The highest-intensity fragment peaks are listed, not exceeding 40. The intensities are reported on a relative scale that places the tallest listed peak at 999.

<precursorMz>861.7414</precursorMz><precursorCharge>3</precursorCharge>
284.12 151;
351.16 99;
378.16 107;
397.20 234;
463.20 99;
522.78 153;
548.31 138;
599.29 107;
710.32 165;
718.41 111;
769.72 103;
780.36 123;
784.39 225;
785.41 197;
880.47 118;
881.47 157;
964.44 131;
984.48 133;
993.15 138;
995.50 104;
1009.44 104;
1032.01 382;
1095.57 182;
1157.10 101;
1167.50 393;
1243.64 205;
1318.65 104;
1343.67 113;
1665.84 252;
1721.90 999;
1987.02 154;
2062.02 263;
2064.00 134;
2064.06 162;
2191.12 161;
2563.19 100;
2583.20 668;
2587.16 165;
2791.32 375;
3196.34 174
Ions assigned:
y7	780.36
y9 +ND	1009.44
y11 +TG	1167.50
b7	784.39
b9^2 +FL	522.78
p	2583.20
Putative peptide: HAELSFVFLTDGVTGNDSLHESAH (weak)
Observed mass: 2582.202 Da

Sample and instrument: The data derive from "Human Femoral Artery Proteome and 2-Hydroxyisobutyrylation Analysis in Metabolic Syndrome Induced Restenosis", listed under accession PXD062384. The sample derives from Homo sapiens. The digesting enzyme was trypsin. The instrument in this experiment was timsTOF Pro. Where isotope peaks gave a fragment's charge, it was converted to its singly charged m/z.